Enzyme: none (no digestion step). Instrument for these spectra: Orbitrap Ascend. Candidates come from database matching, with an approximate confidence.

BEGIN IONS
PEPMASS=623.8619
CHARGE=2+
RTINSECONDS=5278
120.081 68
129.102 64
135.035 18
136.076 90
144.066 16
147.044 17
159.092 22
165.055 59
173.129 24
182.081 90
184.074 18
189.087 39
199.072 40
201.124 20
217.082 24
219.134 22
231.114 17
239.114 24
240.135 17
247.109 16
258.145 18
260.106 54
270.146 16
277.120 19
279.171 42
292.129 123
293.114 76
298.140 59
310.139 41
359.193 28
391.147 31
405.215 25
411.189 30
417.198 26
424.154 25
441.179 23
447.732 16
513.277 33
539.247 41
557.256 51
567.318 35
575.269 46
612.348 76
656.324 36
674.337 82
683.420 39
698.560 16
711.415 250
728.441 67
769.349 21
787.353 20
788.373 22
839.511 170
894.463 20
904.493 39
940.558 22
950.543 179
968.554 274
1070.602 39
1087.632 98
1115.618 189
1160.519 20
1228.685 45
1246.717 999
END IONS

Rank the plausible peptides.
NRLEVVKEFL (prob. 99%)

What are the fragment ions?
y_2 +FL (279.171), b_4 (513.277), b_5 +V (612.348), b_6 +V (711.415), b_7 +K (839.511), b_8 +E (968.554), b_9 +F (1115.618), b_8-H2O (950.543), a_6 (683.420), a_8 (940.558), a_9 (1087.632), precursor (1246.717), KEF internal (405.215), immonium F (120.081)
Looks chimeric with: DTVTSAVMMQY/2 at m/z 623.28, with y_1 (182.081), b_2 (217.082), y_2 (310.139), b_4 (417.198), y_3 (441.179), b_6 (575.269), b_7 (674.337)